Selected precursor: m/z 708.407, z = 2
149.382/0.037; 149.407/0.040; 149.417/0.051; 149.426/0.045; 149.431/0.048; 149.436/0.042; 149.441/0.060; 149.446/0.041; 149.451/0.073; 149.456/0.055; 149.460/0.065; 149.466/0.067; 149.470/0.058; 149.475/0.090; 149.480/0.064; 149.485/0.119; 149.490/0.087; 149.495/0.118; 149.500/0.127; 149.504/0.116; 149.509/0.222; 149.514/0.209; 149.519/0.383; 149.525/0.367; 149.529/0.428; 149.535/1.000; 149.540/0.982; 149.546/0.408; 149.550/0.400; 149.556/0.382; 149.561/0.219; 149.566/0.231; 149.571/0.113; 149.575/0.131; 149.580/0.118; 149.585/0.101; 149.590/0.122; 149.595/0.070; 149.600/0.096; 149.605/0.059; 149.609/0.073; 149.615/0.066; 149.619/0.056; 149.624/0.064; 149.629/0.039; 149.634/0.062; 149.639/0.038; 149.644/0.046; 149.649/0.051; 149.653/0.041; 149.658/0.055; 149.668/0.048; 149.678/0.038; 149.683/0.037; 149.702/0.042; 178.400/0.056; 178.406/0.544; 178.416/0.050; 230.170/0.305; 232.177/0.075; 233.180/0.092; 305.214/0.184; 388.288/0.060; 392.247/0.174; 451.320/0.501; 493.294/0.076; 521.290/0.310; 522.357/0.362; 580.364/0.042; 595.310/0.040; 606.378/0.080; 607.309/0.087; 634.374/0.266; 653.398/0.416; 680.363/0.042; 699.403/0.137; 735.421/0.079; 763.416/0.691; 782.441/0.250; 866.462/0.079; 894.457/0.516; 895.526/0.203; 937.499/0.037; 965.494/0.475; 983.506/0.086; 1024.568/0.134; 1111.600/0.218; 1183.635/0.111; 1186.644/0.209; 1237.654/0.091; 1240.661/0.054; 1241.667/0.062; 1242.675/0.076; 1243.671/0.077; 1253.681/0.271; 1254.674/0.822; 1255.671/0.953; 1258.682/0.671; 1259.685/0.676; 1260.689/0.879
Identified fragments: y1 (451.32), y2 (522.36), y3 (653.40), y4 (782.44), y5 (895.53), y6 (1024.57), b1 (392.25), b2 (521.29), b3 (634.37), b4 (763.42), b5 (894.46), b6 (965.49), a2 (493.29), a3 (606.38), a4 (735.42), a5 (866.46), a6 (937.50), precursor-H2O²⁺ (699.40), tag ion (305.21)
Proposed sequence: (tmtpro)-SEIEMAK(tmtpro)
Est. probability: 80%
Alternative assignments: (tmtpro)-SELEMAK(tmtpro) (20%)
These differ only by I and L, which have the same mass.
Measured neutral mass: 1414.799 Da

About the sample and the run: Sample species: Homo sapiens. Protease: trypsin. Acquisition: HCD on Orbitrap Fusion Lumos.